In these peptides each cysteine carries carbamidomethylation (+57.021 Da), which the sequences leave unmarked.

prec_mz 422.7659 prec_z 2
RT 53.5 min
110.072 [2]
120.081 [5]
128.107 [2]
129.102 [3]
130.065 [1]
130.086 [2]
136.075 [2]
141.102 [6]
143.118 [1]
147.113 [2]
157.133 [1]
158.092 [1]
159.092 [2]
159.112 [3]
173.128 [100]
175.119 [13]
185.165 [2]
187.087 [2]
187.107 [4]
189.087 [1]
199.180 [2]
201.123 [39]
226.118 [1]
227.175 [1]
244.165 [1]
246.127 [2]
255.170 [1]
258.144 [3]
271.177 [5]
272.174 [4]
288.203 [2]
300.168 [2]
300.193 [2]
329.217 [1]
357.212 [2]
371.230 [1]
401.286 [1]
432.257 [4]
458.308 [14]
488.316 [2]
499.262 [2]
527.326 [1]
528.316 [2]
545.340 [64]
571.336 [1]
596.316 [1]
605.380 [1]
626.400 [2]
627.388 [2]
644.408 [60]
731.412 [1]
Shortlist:
* SLVSGLIR [very strong]
Mods: none; Calculated monoisotopic mass: 843.5178 Da; Error: -0.7 ppm; Matched intensity: 85%; Cleavages seen: 6 of 7; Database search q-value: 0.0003; Protein: Stalled ribosome sensor GCN1 (Gcn1, E9PVA8); Species: Mus musculus
Assigned peaks: 158.092 (y1-NH3); 159.112 (int. VS-CO); 173.128 (a2); 175.119 (y1); 187.107 (int. VS); 199.180 (int. LI-CO); 201.123 (b2); 227.175 (int. LI); 258.144 (int. SGL); 271.177 (y2-NH3); 288.203 (y2); 300.193 (b3); 357.212 (int. LVSG); 371.230 (int. SGLI); 401.286 (y3); 458.308 (y4); 527.326 (y5-H2O); 528.316 (y5-NH3); 545.340 (y5); 626.400 (y6-H2O); 627.388 (y6-NH3); 644.408 (y6)

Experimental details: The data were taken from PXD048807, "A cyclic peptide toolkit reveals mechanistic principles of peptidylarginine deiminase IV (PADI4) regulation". Taxonomy: Mus musculus. Sample details: strain: E14 mouse embryonic stem cells; material: cell lysate; genotype: stable expression of human PADI4; extract: cyclic peptide pull-down. Cleavage enzyme: trypsin. The instrument in this experiment was Q Exactive; ions were fragmented by HCD.